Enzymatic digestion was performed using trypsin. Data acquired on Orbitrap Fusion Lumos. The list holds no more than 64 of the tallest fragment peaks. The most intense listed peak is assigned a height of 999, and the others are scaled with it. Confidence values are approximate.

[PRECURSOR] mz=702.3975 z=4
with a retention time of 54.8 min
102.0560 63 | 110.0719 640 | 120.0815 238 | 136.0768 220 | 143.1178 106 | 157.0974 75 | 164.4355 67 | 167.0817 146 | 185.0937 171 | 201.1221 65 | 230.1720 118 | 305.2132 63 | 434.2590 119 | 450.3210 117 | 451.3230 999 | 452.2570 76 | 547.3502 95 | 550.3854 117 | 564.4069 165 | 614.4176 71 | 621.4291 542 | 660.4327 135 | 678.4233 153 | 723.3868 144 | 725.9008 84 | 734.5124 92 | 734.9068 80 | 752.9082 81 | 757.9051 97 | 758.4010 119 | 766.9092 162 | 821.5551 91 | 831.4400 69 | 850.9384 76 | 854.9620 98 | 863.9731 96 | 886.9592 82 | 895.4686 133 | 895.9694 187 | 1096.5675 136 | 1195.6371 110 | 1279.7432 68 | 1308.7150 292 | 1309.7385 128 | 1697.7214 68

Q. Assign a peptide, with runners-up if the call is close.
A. (+304.21)-M(+15.99)LISSEDVLHSWAVPSLGLK(+304.21)
Probability correct: 0.99

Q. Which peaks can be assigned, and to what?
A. y1 (451.3230), imm H (110.0719), y3 (621.4291), b9 (1308.7150), b13 2+ isotope (895.9694), int. PS (185.0937), y2 (564.4069), b11 2+ (766.9092), b3 (678.4233), int. PS-H2O (167.0817), b10 2+ (723.3868), b7 (1096.5675), b13 2+ (895.4686), b11-H2O 2+ isotope (758.4010), b8 (1195.6371), b11-H2O 2+ (757.9051), y4 (734.5124), y5 (821.5551), b1 (452.2570), b12-H2O 2+ (850.9384), int. PS-CO (157.0974), imm E (102.0560)

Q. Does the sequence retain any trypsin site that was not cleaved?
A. None were missed.

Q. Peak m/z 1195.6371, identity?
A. m/z 1195.6371 corresponds to b8, i.e. the first 8 residues (MLISSEDV), charge 1+.